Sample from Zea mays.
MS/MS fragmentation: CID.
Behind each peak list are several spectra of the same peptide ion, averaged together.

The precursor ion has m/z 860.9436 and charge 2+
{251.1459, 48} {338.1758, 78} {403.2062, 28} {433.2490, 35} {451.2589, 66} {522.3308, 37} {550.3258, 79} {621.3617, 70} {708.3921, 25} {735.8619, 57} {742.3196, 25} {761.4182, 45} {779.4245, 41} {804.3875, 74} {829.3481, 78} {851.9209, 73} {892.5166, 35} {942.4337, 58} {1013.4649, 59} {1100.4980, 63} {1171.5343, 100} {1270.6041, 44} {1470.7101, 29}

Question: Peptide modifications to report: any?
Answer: Nope.

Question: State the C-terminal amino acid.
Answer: Arginine (R).

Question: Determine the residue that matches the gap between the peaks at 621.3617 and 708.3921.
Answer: A residue mass of 87.0320, that of serine (S), matches the observed gap of 87.0304.

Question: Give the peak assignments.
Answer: 251.1459 = b2; 338.1758 = b3; 403.2062 = y3; 433.2490 = b4-H2O; 451.2589 = b4; 522.3308 = a5; 550.3258 = b5; 621.3617 = b6; 708.3921 = b7; 735.8619 = y14 2+; 742.3196 = y6; 761.4182 = b8-H2O; 779.4245 = b8; 804.3875 = y15 2+; 829.3481 = y7; 851.9209 = parent-H2O 2+; 892.5166 = b9; 942.4337 = y8; 1013.4649 = y9; 1100.4980 = y10; 1171.5343 = y11; 1270.6041 = y12; 1470.7101 = y14

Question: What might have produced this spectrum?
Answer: IHSLVASALSSHDMPR 99%

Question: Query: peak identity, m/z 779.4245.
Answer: At m/z 779.4245 the ion is b8, which denotes the first 8 residues (IHSLVASA), charge 1+.

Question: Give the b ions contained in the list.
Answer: b2, b3, b4, b5, b6, b7, b8 and b9.

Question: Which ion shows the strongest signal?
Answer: That peak, m/z 1171.5343, is y11: the last 11 residues (ASALSSHDMPR), charge 1+.